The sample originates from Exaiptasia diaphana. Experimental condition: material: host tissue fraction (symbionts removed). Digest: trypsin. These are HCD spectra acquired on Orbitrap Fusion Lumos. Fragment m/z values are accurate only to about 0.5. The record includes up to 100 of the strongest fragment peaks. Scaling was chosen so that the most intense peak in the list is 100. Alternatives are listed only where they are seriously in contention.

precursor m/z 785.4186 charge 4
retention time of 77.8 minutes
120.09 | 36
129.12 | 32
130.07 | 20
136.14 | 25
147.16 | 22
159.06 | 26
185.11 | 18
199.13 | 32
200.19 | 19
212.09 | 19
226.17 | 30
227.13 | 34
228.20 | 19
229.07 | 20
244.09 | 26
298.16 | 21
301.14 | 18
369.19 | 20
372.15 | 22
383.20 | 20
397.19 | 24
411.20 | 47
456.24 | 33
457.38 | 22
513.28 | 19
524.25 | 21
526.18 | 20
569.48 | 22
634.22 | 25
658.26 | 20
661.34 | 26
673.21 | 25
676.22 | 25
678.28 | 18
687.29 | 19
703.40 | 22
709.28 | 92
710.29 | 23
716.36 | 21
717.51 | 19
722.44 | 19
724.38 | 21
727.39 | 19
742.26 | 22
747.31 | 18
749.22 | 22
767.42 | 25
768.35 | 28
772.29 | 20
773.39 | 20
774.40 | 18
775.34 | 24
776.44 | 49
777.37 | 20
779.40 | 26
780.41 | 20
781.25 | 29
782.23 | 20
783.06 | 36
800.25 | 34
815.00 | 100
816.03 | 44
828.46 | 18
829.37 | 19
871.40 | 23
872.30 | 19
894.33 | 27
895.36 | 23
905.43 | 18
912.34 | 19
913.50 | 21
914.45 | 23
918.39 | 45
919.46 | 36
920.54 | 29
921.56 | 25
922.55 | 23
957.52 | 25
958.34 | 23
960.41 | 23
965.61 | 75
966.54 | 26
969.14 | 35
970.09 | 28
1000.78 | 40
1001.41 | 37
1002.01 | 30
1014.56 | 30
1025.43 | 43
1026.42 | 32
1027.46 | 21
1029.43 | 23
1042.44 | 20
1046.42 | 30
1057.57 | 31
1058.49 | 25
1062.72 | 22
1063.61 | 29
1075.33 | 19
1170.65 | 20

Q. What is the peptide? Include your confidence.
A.
#1 ILAVENC[+57.0215]PQIASTLPNEDKESLLM[+15.9949]PIVK, probability 99%

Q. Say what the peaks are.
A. {"129.12": "y(1)-H2O", "147.16": "y(1)", "199.13": "a(2)", "227.13": "b(2)", "298.16": "b(3)", "397.19": "b(4)", "456.24": "y(4)", "526.18": "b(5)", "709.28": "y(12)++", "716.36": "y(6)", "800.25": "b(7)", "815.00": "y(14)++", "829.37": "y(7)", "871.40": "y(15)++", "965.61": "y(17)++", "1000.78": "y(18)++", "1025.43": "b(9)", "1026.42": "b(9) isotope", "1057.57": "y(19)++"}

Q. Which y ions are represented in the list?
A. y1, y4, y6, y7, y12, y14, y15, y17, y18 and y19.

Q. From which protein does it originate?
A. Phosphatase PP2A regulatory subunit A/Splicing factor 3B subunit 1-like HEAT repeat domain-containing protein (A0A913Y220), residues 222 to 249.